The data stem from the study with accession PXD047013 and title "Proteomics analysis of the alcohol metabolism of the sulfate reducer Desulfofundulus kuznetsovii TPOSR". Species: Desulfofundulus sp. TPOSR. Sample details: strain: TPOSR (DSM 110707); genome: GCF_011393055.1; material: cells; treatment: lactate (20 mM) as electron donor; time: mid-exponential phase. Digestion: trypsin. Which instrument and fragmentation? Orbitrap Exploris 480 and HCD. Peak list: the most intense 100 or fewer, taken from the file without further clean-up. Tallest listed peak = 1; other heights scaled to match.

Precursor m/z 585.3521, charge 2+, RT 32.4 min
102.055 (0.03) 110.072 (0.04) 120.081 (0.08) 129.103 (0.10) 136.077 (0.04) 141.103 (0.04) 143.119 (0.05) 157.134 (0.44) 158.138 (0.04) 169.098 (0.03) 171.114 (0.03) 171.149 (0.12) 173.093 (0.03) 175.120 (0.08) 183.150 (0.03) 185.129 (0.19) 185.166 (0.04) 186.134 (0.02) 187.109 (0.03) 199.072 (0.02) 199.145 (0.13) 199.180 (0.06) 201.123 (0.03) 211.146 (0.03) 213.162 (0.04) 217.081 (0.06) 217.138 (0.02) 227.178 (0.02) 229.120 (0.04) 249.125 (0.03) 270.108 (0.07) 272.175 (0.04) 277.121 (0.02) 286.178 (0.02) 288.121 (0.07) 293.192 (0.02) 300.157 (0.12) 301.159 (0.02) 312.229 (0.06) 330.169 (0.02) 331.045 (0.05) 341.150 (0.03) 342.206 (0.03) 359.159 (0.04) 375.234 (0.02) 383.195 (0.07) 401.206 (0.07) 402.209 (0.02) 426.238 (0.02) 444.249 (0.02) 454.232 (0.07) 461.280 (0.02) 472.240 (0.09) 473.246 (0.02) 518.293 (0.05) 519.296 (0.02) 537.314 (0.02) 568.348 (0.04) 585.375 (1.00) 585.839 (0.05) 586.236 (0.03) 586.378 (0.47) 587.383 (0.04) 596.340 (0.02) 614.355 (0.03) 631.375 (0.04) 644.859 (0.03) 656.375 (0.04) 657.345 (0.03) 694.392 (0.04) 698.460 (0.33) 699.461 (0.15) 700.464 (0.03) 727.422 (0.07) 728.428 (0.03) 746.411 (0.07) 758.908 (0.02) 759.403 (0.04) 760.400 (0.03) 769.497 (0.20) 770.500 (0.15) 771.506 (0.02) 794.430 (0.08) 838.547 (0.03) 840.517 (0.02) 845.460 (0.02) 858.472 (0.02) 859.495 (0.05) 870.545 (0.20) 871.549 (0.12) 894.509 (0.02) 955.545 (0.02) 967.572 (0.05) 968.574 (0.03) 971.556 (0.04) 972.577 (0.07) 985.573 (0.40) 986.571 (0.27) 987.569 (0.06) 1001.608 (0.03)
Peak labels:
y1	175.120
y3	375.234
y5(2+)	293.192
y6	698.460
y7	769.497
y8	870.545
y9	985.573
b2	185.129
b3	300.157
b4	401.206
b5	472.240
y5-17	568.348
b4-18	383.195
b5-18	454.232
a2	157.134
a5	444.249
int(TA)	173.093
int(LP-28)	183.150
int(DT-18)	199.072
int(LS)	201.123
int(LP)	211.146
int(DT)	217.081
int(LD)	229.120
int(DTA-18)	270.108
int(TAL)	286.178
int(DTA)	288.121
int(LDT)	330.169
a2 13C	158.138
b2 13C	186.134
b3 13C	301.159
b4 13C	402.209
b5 13C	473.246
y6 13C	699.461
y6 13C2	700.464
y7 13C	770.500
y7 13C2	771.506
y8 13C	871.549
y9 13C	986.571
y9 13C2	987.569
Putative peptide: ALDTALPLSLR, 99%
Mods: none
Chemical formula: C52H92N14O16
Monoisotopic mass: 1168.6816 Da
Share of listed intensity explained: 49%
Backbone bonds with an ion: 7 of 10
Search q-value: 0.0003
Protein match: ABC-2 type transport system permease protein (SAMN02745219_02156, A0A1M6HZP4)
Position in protein: 167-177
Order not shown by the fragments: A1-L2, P7-L8, S9-L10